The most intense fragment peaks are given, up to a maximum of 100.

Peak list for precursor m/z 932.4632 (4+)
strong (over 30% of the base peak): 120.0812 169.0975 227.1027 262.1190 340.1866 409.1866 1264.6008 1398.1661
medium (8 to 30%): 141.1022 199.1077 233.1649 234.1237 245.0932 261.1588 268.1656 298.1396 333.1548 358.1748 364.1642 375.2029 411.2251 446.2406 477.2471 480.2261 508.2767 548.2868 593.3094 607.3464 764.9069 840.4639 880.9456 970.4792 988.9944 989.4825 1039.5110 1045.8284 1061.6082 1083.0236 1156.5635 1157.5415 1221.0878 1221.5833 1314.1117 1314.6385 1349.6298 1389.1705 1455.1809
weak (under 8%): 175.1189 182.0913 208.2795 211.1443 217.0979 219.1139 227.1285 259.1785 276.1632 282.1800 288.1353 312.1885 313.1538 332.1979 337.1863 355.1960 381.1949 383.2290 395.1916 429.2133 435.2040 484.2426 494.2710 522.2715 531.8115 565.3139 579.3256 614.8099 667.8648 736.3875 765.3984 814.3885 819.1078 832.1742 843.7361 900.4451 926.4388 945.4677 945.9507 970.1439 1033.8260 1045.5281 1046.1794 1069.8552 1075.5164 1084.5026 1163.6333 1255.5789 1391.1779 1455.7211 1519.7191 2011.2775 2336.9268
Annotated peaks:
y1 175.1189
y5 579.3256
y10 1061.6082
y13^2+ 667.8648
y14^2+ 736.3875
y15^2+ 764.9069
y17^2+ 880.9456
y18^2+ 945.4677
y19^2+ 988.9944
y20^2+ 1039.5110
y21^2+ 1083.0236
y22^2+ 1156.5635
y23^2+ 1221.0878
y23^3+ 814.3885
y24^2+ 1264.6008
y25^2+ 1314.1117
y26^2+ 1349.6298
y27^2+ 1398.1661
y28^3+ 970.1439
y30^3+ 1045.5281
b2 262.1190
b3 409.1866
b4 522.2715
b5 593.3094
y24-H2O^2+ 1255.5789
y27-H2O^2+ 1389.1705
b2-NH3 245.0932
a2 234.1237
a3 381.1949
a5 565.3139
AP-CO internal 141.1022
AP internal 169.0975
PE-CO internal 199.1077
LP internal 211.1443
AF internal 219.1139
PE internal 227.1027
FL-CO internal 233.1649
FL internal 261.1588
PAV internal 268.1656
LAP internal 282.1800
APE internal 298.1396
FLA internal 332.1979
PEL internal 340.1866
PAVS internal 355.1960
NFL internal 375.2029
LAPE internal 411.2251
NFLA internal 446.2406
PAVSE internal 484.2426
PELPA internal 508.2767
PELPAV internal 607.3464
immonium F 120.0812
y23^2+ iso1 1221.5833
Peptide call: FNFLAPELPAVSEFSTSETMGHSADRLAAAFAVSR (secure)
Chemical formula: C166H252N44O52S | Theoretical neutral mass: 3725.8148 Da | Share of listed intensity explained: 77% | Backbone bonds with an ion: 22 of 34 | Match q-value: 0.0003 | Stretches of unproven order: F1-N2, P6-E7, T19-M20, S23-D25, R26-A30, F31-S34

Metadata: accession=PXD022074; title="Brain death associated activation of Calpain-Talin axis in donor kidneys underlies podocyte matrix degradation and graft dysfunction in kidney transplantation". The sample under study is from Homo sapiens. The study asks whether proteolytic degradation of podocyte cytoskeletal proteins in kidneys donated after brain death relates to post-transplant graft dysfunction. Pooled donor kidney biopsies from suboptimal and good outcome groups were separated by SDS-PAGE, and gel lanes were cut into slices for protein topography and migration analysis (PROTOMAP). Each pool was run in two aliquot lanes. Sample conditions: run type: fraction series; material: kidney cortex biopsy, pooled; fraction: gel slice 14. Protease used: trypsin. Instrument | Q Exactive HF.